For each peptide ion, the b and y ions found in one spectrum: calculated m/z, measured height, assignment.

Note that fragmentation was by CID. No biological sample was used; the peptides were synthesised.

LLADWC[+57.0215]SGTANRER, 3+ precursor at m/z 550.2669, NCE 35
618.7806 (100) <y10 2+>
768.3546 (86) <y13 2+>
676.2940 (83) <y11 2+>
227.1754 (81) <b2>
525.7409 (24) <y9 2+>
413.2395 (16) <b4>
304.1616 (14) <y2>
599.3188 (12) <b5>
298.2125 (12) <b3>
445.7256 (9) <y8 2+>
673.3195 (6) <b12 2+>
737.8408 (4) <b13 2+>
402.2096 (4) <y7 2+>
759.3494 (4) <b6>
175.1190 (3) <y1>
903.4029 (2) <b8>
746.3904 (2) <y6>
645.3427 (1) <y5>
460.2627 (1) <y3>
323.1750 (1) <y5 2+>
287.6564 (1) <y4 2+>
574.3056 (1) <y4>
846.3815 (1) <b7>
230.6350 (1) <y3 2+>
890.4438 (1) <y8>
803.4119 (1) <y7>
1004.4506 (1) <b9>
1075.4877 (1) <b10>
1189.5306 (1) <b11>

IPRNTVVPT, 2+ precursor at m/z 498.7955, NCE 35
780.4727 (100) <b7>
217.1183 (59) <y2>
439.2664 (16) <b8 2+>
681.4042 (9) <b6>
316.1867 (6) <y3>
390.7400 (4) <b7 2+>
481.2881 (3) <b4>
442.2534 (2) <y8 2+>
341.2057 (1) <b6 2+>
877.5254 (1) <b8>
367.2452 (1) <b3>
582.3358 (1) <b5>
883.4996 (1) <y8>
211.1441 (1) <b2>
786.4468 (1) <y7>
630.3457 (1) <y6>
415.2551 (1) <y4>
241.1477 (1) <b4 2+>

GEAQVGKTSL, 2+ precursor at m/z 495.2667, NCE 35
505.2980 (100) <y5>
604.3665 (58) <y6>
485.2354 (49) <b5>
858.4316 (28) <b9>
402.2347 (24) <y8 2+>
771.3995 (21) <b8>
429.7194 (21) <b9 2+>
258.1085 (18) <b3>
386.1670 (16) <b4>
386.2034 (16) <b8 2+>
670.3519 (15) <b7>
219.1339 (15) <y2>
187.0713 (14) <b2>
732.4250 (12) <y7>
803.4622 (12) <y8>
320.1816 (11) <y3>
448.2766 (11) <y4>
542.2569 (7) <b6>
366.7162 (5) <y7 2+>
335.6796 (1) <b7 2+>
253.1527 (1) <y5 2+>

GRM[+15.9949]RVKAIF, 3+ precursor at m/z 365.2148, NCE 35
464.7791 (100) <b8 2+>
350.2074 (41) <y3>
166.0863 (29) <y1>
408.2371 (11) <b7 2+>
372.7185 (2) <b6 2+>
289.1891 (1) <y5 2+>
259.1368 (1) <b4 2+>
440.7573 (1) <y7 2+>
577.3708 (1) <y5>
308.6710 (1) <b5 2+>
214.1299 (1) <b2>
517.2664 (1) <b4>
478.3024 (1) <y4>
181.0863 (1) <b3 2+>
815.4669 (1) <b7>
733.4719 (1) <y6>
616.3348 (1) <b5>

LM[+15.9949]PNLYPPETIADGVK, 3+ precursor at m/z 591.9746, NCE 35
748.3698 (100) <b6>
513.7769 (36) <y10 2+>
585.3065 (27) <b5>
757.3985 (11) <y14 2+>
261.1267 (5) <b2>
929.4938 (3) <y9>
1026.5466 (3) <y10>
489.2667 (2) <y5>
830.9162 (2) <y15 2+>
703.3985 (2) <y7>
472.2224 (2) <b4>
651.8506 (2) <y12 2+>
708.8721 (2) <y13 2+>
418.2296 (1) <y4>
465.2505 (1) <y9 2+>
602.3508 (1) <y6>
303.2027 (1) <y3>
245.1370 (1) <y5 2+>
845.4226 (1) <b7>
246.1812 (1) <y2>
832.4411 (1) <y8>
352.2029 (1) <y7 2+>
942.4753 (1) <b8>
358.1795 (1) <b3>
595.3086 (1) <y11 2+>
1302.6940 (1) <y12>

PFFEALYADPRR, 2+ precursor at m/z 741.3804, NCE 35
428.2728 (100) <y3>
1054.4880 (82) <b9>
705.3607 (20) <b6>
868.4240 (17) <b7>
592.2766 (14) <b5>
939.4611 (11) <b8>
521.2394 (10) <b4>
777.4002 (7) <y6>
961.5214 (7) <y8>
1307.6418 (6) <b11>
543.2997 (5) <y4>
392.1969 (5) <b3>
614.3369 (4) <y5>
890.4843 (4) <y7>
619.3198 (4) <y10 2+>
481.2643 (3) <y8 2+>
692.8541 (3) <y11 2+>
245.1284 (3) <b2>
1090.5640 (2) <y9>
1237.6324 (1) <y10>
545.7856 (1) <y9 2+>
389.2037 (1) <y6 2+>
654.3246 (1) <b11 2+>
331.2201 (1) <y2>
1384.7008 (1) <y11>
1151.5408 (1) <b10>

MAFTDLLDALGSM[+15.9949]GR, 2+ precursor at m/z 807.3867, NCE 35
523.2293 (100) <y5>
822.3774 (62) <y8>
1091.5442 (58) <b10>
935.4615 (39) <y9>
636.3134 (35) <y6>
707.3505 (31) <y7>
978.4601 (30) <b9>
792.3961 (26) <b7>
466.2079 (22) <y4>
1148.5657 (21) <b11>
907.4230 (18) <b8>
679.3120 (16) <b6>
1048.5455 (15) <y10>
1163.5725 (13) <y11>
706.3480 (11) <y13 2+>
1264.6201 (9) <y12>
566.2279 (6) <b5>
379.1758 (6) <y3>
1235.5977 (6) <b12>
1382.6331 (5) <b13>
350.1533 (3) <b3>
1411.6886 (3) <y13>
451.2010 (2) <b4>
232.1404 (2) <y2>
741.8665 (2) <y14 2+>
1439.6545 (2) <b14>
524.7764 (1) <y10 2+>
632.8137 (1) <y12 2+>
1482.7257 (1) <y14>
582.2899 (1) <y11 2+>
468.2344 (1) <y9 2+>
411.6924 (1) <y8 2+>
354.1789 (1) <y7 2+>

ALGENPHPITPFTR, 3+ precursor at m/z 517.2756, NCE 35
683.3491 (100) <y12 2+>
185.1284 (5) <b2>
590.3171 (4) <y10 2+>
533.2957 (3) <y9 2+>
484.7693 (3) <y8 2+>
485.2354 (3) <b5>
739.8912 (2) <y13 2+>
654.8384 (2) <y11 2+>
371.1925 (1) <b4>
416.2398 (1) <y7 2+>
831.4723 (1) <y7>
719.3471 (1) <b7>
242.1499 (1) <b3>
637.8300 (1) <b12 2+>
564.2958 (1) <b11 2+>
621.3355 (1) <y5>
465.2456 (1) <b9 2+>
212.1212 (1) <y3 2+>
734.4196 (1) <y6>
423.2350 (1) <y3>
276.1666 (1) <y2>
175.1190 (1) <y1>
582.2882 (1) <b6>
520.2878 (1) <y4>
816.3999 (1) <b8>
968.5312 (1) <y8>
408.7036 (1) <b8 2+>
1179.6270 (1) <y10>

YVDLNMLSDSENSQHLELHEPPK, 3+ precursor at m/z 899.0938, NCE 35
923.9319 (100) <y16 2+>
980.4739 (99) <y17 2+>
822.9025 (27) <y14 2+>
1178.0315 (21) <b20 2+>
378.1660 (14) <b3>
849.4175 (12) <b7>
849.4465 (12) <y7>
736.3334 (10) <b6>
341.2183 (8) <y3>
720.4039 (6) <y6>
605.2930 (6) <b5>
714.8651 (6) <y12 2+>
491.2500 (5) <b4>
867.3754 (5) <b15 2+>
1113.5103 (5) <b19 2+>
779.3864 (4) <y13 2+>
1051.4764 (4) <b9>
1099.5895 (3) <y9>
657.8437 (3) <y11 2+>
962.5306 (3) <y8>
1267.5511 (2) <b11>
607.3198 (2) <y5>
263.1390 (2) <b2>
550.2984 (2) <y9 2+>
1138.5085 (2) <b10>
470.2609 (1) <y4>
1044.9807 (1) <b18 2+>
1275.0842 (1) <b22 2+>
936.4495 (1) <b8>
1227.6481 (1) <y10>
1381.5940 (1) <b12>
425.2269 (1) <y7 2+>
1428.7230 (1) <y12>
1644.7976 (1) <y14>
481.7689 (1) <y8 2+>
614.3276 (1) <y10 2+>
1468.6261 (1) <b13>
1733.7435 (1) <b15>
1596.6846 (1) <b14>
1959.9407 (1) <y17>
1314.6801 (1) <y11>
1975.8702 (1) <b17>
1846.8276 (1) <b16>
1846.8566 (1) <y16>
304.1635 (1) <y5 2+>